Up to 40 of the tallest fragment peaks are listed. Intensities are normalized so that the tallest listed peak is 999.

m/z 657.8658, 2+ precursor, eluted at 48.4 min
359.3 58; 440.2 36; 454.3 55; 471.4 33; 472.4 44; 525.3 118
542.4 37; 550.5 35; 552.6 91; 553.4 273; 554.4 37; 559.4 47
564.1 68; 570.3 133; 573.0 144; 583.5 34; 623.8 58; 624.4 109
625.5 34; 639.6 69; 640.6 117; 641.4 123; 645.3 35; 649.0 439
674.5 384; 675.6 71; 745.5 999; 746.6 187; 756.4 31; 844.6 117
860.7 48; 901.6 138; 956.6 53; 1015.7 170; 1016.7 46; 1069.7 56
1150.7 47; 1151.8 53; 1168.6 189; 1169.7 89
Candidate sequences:
- GIENGVAN[Deamidated]SILVK: 0.99
Mods: deamidation on N8; Chemical formula: C57H99N15O20; Calculated mass: 1313.7191 Da; Precursor error: -1.5 ppm; Share of listed intensity explained: 85%; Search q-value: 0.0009; Neutral mass: 1313.717 Da
Ion assignments:
y3: 359.3
y4: 472.4
y5: 559.4
y6: 674.5
y7: 745.5
y8: 844.6
y9: 901.6
y10: 1015.7
y11^2+: 573.0
b5: 471.4
b6: 570.3
b7: 641.4
b8: 756.4
b10: 956.6
b11: 1069.7
b12: 1168.6
b5-17: 454.3
b6-17: 553.4
b7-17: 624.4
b12-18: 1150.7
b12-17: 1151.8
prec-18^2+: 649.0
b6-17 13C: 554.4
b7-17 13C: 625.5
y6 13C: 675.6
y7 13C: 746.6
y10 13C: 1016.7
b12 13C: 1169.7

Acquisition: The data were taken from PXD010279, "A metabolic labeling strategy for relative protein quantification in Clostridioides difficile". The sample was taken from Clostridioides difficile 630. The proteins were cleaved with trypsin. MS2 spectra: CID, acquired on LTQ Orbitrap Velos. Fragment masses are of low resolution, good to about 0.5 m/z.